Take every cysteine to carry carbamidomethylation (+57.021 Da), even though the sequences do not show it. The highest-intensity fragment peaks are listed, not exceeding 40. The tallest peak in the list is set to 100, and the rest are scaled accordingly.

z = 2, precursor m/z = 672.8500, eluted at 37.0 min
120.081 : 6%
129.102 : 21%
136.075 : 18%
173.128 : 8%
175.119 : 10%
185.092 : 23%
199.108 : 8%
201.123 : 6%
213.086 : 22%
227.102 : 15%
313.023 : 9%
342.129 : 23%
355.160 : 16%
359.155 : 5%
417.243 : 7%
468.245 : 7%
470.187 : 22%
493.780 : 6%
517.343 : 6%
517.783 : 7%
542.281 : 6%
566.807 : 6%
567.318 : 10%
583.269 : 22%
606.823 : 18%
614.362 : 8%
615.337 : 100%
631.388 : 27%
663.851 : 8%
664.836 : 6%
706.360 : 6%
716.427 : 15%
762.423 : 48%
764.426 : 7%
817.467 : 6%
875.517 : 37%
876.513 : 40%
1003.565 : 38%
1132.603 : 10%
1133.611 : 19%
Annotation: 517.34 is y4; 631.39 is y5; 762.42 is y6; 875.52 is y7; 1003.57 is y8; 1132.60 is y9; 566.81 is y9^2+; 615.34 is y10^2+; 213.09 is b2; 342.13 is b3; 470.19 is b4; 583.27 is b5; 129.10 is y1-H2O; 614.36 is y5-NH3; 493.78 is y8-NH3^2+; 606.82 is y10-NH3^2+; 185.09 is a2; 663.85 is p-H2O^2+; 199.11 is PE-CO internal; 227.10 is PE internal; 355.16 is PEQ internal; 468.25 is PEQL internal; 876.51 is y7 isotope
Proposed sequence: DPEQLMNTLRK 99%
Mass error: -1.0 ppm
Matched intensity: 78%
Cleavages seen: 7 of 10
Protein's organism: Homo sapiens
Measured neutral mass: 1343.685 Da
Residues whose order the peaks leave open: T8-K11

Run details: The origin of the sample is Homo sapiens. The proteins were cleaved with trypsin. Fragmentation was carried out by HCD.